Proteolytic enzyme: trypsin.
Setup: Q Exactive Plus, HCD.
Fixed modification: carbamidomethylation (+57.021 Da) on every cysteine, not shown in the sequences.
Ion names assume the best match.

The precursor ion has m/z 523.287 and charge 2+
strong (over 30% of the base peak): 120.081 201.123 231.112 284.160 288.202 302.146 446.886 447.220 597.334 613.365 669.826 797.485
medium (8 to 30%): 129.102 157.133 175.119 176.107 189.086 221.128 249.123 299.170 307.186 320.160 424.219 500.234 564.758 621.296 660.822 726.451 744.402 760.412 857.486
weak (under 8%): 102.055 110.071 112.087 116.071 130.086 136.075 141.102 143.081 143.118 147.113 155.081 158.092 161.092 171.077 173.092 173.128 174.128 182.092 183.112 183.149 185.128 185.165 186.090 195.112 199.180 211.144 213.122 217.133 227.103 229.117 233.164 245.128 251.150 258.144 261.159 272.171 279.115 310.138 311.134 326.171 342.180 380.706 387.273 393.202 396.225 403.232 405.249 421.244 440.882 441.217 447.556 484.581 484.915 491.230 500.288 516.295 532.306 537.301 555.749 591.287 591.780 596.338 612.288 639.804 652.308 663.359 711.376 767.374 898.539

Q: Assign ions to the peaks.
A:
175.12 → y1 +R
288.20 → y2 +I
403.23 → y3 +D
597.33 → y5 +PP
299.17 → y5++
744.40 → y6 +F
857.49 → y7 +L
189.09 → b2 +TS
158.09 → y1-NH3
171.08 → b2-H2O
284.16 → b3-H2O
161.09 → a2
310.14 → int(PPD)
326.17 → int(PDI)
342.18 → int(FPP)
112.09 → imm(R-NH3)
120.08 → imm(F)

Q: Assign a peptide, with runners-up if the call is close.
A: TSLFPPDIR
Conf.: confident, 99%
Other candidates: nothing close

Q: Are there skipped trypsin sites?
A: No.

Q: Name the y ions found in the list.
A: y1, y2, y3, y5, y6 and y7.

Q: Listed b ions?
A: b2.